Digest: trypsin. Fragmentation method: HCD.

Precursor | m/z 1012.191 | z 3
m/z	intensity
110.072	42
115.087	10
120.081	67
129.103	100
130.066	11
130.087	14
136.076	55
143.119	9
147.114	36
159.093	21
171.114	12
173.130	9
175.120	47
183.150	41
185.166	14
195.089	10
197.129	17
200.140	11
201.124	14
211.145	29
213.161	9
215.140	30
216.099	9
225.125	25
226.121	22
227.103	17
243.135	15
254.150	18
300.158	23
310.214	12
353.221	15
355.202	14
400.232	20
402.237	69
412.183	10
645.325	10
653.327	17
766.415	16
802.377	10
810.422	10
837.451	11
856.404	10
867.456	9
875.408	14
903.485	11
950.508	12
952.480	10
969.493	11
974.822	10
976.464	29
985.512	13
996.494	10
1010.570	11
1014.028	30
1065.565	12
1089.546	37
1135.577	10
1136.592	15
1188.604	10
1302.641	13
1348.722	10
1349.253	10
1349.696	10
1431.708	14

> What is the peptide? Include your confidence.
LPQGEQLLADAPEKIENVLTTEQDPSAK - firm, 99%

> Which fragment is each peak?
129.103: y1-H2O | 130.087: y1-NH3 | 147.114: y1 | 183.150: a2 | 200.140: y2-H2O | 201.124: y2-NH3 | 211.145: b2 | 300.158: internal LAD | 355.202: internal PEK | 402.237: y4 | 412.183: internal PQGE | 645.325: y6 | 653.327: b6 | 766.415: b7 | 875.408: y8 | 976.464: y9 | 985.512: y18++ | 1065.565: b10 | 1089.546: y10 | 1136.592: b11 | 1188.604: y11 | 1431.708: y13

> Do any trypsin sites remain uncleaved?
1: after K14.

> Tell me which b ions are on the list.
b2, b6, b7, b10 and b11.

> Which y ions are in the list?
y1, y4, y6, y8, y9, y10, y11, y13 and y18.

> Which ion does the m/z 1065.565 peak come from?
The peak at m/z 1065.565 is b10: the first 10 residues (LPQGEQLLAD), charge 1+.